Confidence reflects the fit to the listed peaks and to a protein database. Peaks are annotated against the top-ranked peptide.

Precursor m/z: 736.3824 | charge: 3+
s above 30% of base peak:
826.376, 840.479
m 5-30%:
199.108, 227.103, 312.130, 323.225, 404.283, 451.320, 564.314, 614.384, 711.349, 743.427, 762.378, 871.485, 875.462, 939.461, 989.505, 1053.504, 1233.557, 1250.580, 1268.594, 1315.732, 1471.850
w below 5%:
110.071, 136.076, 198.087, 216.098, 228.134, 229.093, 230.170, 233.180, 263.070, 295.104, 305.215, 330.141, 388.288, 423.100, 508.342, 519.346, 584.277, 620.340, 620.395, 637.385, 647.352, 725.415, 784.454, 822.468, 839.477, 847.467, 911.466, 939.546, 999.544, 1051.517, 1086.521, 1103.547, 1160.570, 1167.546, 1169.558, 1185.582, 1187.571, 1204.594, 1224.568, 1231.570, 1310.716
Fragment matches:
| m/z | ion |
|---|---|
| 840.479 | y(4) |
| 826.376 | b(4) |
| 614.384 | y(2) |
| 1250.580 | b(8)-H2O |
| 939.461 | b(5) |
| 451.320 | y(1) |
| 404.283 | b(1) |
| 762.378 | b(4)-CH4SO |
| 743.427 | y(3) |
| 1053.504 | b(6) |
| 564.314 | b(2) |
| 227.103 | int PE |
| 199.108 | int PE-CO |
| 1268.594 | b(8) |
| 711.349 | b(3) |
| 312.130 | int NNT-H2O |
| 875.462 | b(5)-CH4SO |
| 989.505 | b(6)-CH4SO |
| 305.215 | tag ion |
| 198.087 | int NT-H2O |
| 216.098 | int NT |
| 423.100 | int C[Carbamidomethyl]M[Oxidation]D |
| 228.134 | int LN |
| 136.076 | Imm-Y |
| 1167.546 | b(7) |
| 725.415 | y(3)-H2O |
| 939.546 | y(5) |
| 911.466 | a(5) |
| 822.468 | y(4)-H2O |
| 229.093 | int NN |
| 263.070 | int M[Oxidation]D |
| 1103.547 | b(7)-CH4SO |
| 1204.594 | b(8)-CH4SO |
| 330.141 | int NNT |
| 647.352 | b(3)-CH4SO |
Peptide call: [TMTpro]-VC[Carbamidomethyl]M[Oxidation]DLNNTVPEYK[TMTpro]
Confidence in the match: 99%
Calculated mass: 2206.1259 Da
Mass error: -0.2 ppm
Share of listed intensity explained: 79%
Bond coverage: 12 of 12
Protein: Guanine deaminase (Gda, Q9WTT6)
Residues: 169-181
Species: Rattus norvegicus
Residues whose order the peaks leave open: none

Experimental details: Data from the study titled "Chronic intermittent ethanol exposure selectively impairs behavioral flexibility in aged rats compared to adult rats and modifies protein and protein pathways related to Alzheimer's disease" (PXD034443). Sampled organism(s): Rattus norvegicus. Sample details: material: hippocampus; time: young adult (8 weeks old at start); tmt mix: ethanol gavage and water gavage rats; fraction: 3. Proteolysis was carried out with trypsin. The data come from Q Exactive HF.